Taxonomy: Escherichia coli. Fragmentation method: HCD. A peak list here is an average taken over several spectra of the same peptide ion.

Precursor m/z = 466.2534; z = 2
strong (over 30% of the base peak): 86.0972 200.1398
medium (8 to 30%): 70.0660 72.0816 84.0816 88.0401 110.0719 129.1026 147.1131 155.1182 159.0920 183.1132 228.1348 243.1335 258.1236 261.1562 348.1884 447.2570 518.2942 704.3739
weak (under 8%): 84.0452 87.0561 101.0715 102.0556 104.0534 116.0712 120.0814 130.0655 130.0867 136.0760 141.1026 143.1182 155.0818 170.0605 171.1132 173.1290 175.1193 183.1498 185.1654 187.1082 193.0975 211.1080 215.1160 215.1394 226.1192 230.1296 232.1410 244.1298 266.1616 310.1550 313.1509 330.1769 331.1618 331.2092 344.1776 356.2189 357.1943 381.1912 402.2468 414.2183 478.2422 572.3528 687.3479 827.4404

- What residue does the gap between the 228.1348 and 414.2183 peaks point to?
  The gap is 186.0835, which matches tryptophan (W), residue mass 186.0793.

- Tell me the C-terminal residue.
  Lysine (K)

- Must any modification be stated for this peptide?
  Negative.

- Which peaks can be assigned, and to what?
  72.0816	imm(V)
84.0816	imm(K-NH3)
86.0972	imm(L/I)
87.0561	a1
129.1026	y1-H2O
130.0867	y1-NH3
143.1182	internal AV-CO
147.1131	y1
159.0920	imm(W)
171.1132	internal AV
187.1082	internal VS
200.1398	a2
211.1080	b2-NH3
228.1348	b2
230.1296	internal WA-CO
244.1298	y2-NH3
258.1236	internal WA
261.1562	y2
330.1769	y3-H2O
331.1618	y3-NH3
344.1776	y6-NH3 2+
348.1884	y3
357.1943	internal WAV
414.2183	b3
447.2570	y4
518.2942	y5
687.3479	y6-NH3
704.3739	y6

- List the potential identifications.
  NIWAVSNK (99%)

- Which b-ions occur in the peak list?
  b2 and b3.

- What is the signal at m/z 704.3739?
  Peak at m/z 704.3739, assigned y6: the last 6 residues (WAVSNK), charge 1+.

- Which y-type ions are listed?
  y1, y2, y3, y4, y5 and y6.